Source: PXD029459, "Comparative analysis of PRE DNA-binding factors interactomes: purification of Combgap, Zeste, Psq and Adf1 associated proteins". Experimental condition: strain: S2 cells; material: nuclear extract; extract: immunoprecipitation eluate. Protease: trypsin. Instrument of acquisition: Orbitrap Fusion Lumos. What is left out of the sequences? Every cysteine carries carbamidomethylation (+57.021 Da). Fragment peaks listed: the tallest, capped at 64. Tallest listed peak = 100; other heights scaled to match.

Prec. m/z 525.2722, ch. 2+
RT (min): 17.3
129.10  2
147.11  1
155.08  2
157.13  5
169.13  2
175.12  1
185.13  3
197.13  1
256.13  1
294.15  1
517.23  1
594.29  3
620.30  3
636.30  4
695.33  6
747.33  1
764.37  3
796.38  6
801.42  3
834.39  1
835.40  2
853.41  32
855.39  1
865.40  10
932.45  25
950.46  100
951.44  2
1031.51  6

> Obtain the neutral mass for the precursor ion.
1048.530 Da, found by subtracting 1.00728 from the m/z and multiplying the difference by 2.

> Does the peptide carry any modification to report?
No reportable modification.

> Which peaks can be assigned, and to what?
155.08: int(PG); 169.13: a2; 175.12: y1; 197.13: b2; 256.13: int(PGT); 594.29: y4; 695.33: y5; 796.38: y6; 835.40: y7-H2O; 853.41: y7; 932.45: y8-H2O; 950.46: y8

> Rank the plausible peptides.
VPGTTQQYR
Probability correct: 0.99

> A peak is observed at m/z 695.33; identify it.
m/z 695.33 is y5: the last 5 residues (TQQYR), charge 1+.

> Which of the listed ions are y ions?
y1, y4, y5, y6, y7 and y8.